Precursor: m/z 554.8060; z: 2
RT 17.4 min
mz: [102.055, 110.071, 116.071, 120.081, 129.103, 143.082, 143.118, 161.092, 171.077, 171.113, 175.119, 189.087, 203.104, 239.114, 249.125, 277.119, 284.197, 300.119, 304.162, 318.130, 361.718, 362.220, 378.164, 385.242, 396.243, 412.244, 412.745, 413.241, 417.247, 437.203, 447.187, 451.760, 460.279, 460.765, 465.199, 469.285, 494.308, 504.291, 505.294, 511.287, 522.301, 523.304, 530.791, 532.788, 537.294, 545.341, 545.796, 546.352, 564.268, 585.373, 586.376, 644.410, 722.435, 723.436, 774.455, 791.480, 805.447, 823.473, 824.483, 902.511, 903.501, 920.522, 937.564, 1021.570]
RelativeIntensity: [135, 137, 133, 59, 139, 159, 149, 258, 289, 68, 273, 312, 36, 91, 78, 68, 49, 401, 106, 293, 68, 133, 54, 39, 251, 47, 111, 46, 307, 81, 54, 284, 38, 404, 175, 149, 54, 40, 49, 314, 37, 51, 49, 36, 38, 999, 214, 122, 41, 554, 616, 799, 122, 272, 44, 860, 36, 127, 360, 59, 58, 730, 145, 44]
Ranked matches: {"STEFVKLER": "99%"}
Mods: none
Matched intensity: 65%
Bond coverage: 8 of 8
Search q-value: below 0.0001
Taxon: Methanococcus maripaludis
Measured neutral mass: 1107.597 Da
Fragment matches: {"imm. E": 102.055, "imm. F": 120.081, "a2+": 161.092, "b2-H2O+": 171.077, "y1+": 175.119, "b2+": 189.087, "int EF-CO": 249.125, "int EF": 277.119, "b3-H2O+": 300.119, "y2+": 304.162, "b3+": 318.130, "int TEF": 378.164, "y6++": 396.243, "y3+": 417.247, "a4+": 437.203, "b4-H2O+": 447.187, "y7-H2O++": 451.760, "y7++": 460.765, "b4+": 465.199, "y8++": 511.287, "y4+": 545.341, "p-H2O++": 545.796, "b5+": 564.268, "y5+": 644.410, "y6-NH3+": 774.455, "y6+": 791.480, "b7+": 805.447, "y7-H2O+": 902.511, "y7-NH3+": 903.501, "y7+": 920.522, "y8+": 1021.570}
Likely co-fragmented peptide: GIITHPTVLR [z=2] - b2+ 171.113, b3+ 284.197, b5+ 522.301, y5+ 585.373, y6+ 722.435

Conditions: Species in the dataset: Nitratidesulfovibrio vulgaris str. Hildenborough and Methanococcus maripaludis S2. Recorded for this sample: treatment: monoculture; material: whole cells; medium: CCMA medium, anaerobic, 37 °C; time: stationary phase. Cleaved with trypsin. Mass spectrometer Orbitrap Exploris 480, fragmentation HCD.